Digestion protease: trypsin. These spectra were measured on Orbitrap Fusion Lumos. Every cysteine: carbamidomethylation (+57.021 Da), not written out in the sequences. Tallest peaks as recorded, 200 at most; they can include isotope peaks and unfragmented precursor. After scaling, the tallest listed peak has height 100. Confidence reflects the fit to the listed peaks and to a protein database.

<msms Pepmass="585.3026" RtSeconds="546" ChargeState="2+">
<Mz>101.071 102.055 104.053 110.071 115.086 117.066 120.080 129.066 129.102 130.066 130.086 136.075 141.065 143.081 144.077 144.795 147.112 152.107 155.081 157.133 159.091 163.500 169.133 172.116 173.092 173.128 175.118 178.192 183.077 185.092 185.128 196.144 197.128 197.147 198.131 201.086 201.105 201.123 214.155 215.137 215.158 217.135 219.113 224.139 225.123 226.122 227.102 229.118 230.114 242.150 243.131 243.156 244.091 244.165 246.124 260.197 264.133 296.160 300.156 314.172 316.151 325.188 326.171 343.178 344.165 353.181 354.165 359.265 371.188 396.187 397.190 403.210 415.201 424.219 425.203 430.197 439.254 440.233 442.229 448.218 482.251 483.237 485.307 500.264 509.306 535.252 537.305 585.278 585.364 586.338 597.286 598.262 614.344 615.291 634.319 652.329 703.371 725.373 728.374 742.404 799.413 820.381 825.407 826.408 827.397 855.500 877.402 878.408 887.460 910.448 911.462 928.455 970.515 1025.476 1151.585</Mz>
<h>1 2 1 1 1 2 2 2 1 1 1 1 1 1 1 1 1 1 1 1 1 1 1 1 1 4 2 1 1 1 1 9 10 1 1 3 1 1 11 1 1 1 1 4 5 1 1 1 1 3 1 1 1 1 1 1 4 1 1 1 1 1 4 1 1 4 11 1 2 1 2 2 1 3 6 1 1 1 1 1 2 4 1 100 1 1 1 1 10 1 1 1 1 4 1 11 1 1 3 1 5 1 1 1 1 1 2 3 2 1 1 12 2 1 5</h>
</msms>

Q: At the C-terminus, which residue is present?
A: The residue is arginine (R).

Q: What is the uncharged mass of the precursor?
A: 1168.591 Da; that is (m/z − 1.00728) times 2.

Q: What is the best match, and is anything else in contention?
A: QIEALDPPMR (secure, 99%)

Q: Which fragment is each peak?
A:
a1	101.071
Imm-E	102.055
Imm-M	104.053
int. AL-CO	157.133
int. EA-CO	173.092
y1	175.118
int. EA-H2O	183.077
int. AL	185.128
int. EA	201.086
int. LD-CO	201.123
a2	214.155
int. IE-CO	215.137
a2 13C	215.158
b2-H2O	224.139
b2-NH3	225.123
int. LD	229.118
b2	242.150
int. IE	243.131
b2 13C	243.156
int. IEA-H2O	296.160
int. ALD	300.156
int. IEA	314.172
int. LDP	326.171
b3-H2O	353.181
b3-NH3	354.165
b3	371.188
y3	403.210
b4-H2O	424.219
b4-NH3	425.203
b4	442.229
y4-H2O	482.251
y4-NH3	483.237
y4	500.264
b5-H2O	537.305
y5-H2O	597.286
y5-NH3	598.262
y5	615.291
b6-H2O	652.329
y6	728.374
y7	799.413
y8-H2O	910.448
y8	928.455